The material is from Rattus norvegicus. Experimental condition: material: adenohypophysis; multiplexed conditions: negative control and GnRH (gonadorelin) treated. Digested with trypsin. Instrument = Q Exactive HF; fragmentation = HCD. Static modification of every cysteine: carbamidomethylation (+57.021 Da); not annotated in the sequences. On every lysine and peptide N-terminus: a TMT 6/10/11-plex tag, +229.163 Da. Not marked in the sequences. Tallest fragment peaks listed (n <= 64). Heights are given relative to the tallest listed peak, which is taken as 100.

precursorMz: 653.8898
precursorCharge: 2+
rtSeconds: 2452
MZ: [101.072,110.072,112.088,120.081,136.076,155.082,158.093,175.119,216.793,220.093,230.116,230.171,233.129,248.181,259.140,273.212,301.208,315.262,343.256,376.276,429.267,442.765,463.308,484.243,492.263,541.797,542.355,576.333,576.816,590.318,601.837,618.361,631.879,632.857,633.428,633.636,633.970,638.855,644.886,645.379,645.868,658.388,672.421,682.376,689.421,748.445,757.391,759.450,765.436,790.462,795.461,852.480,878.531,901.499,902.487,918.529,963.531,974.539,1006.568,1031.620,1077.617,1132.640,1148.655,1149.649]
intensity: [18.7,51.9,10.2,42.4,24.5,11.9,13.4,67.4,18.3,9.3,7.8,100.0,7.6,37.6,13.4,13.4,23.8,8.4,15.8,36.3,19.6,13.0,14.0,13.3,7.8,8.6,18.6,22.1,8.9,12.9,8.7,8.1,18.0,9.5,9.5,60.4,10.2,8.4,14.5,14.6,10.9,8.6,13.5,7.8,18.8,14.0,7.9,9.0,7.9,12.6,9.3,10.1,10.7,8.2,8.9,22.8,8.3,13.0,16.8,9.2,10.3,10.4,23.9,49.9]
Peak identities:
101.072: Imm-Q
112.088: Imm-R-NH3
120.081: Imm-F
158.093: y1-NH3
175.119: y1
230.171: tag ion
259.140: y2-NH3
273.212: a1
301.208: b1
429.267: b2
542.355: b3
618.361: y5
644.886: prec-H2O++
645.379: prec-NH3++
689.421: b4
765.436: y6
790.462: b5
901.499: b6-NH3
918.529: b6
1006.568: y8
1031.620: b7
1132.640: b8
Shortlist:
1. AQLFTQITR | 99%
PTMs: only the fixed ones; Formula: C56[13C]4H100N15[15N]O16; Calculated monoisotopic mass: 1305.7608 Da; Precursor mass error: +3.3 ppm; Bonds covered: 8 of 8; From protein: Importin-13 (Ipo13, A0A8I6ADX9); Location: 124-132; Protein's organism: Rattus norvegicus; Measured neutral mass: 1305.765 Da; Residues whose order the peaks leave open: none
Likely also present: EHSVLGPYVDGLSK (3+, m/z 653.71): y1 376.276, y2 463.308, b4 682.376, y5 748.445, b5 795.461, b6 852.480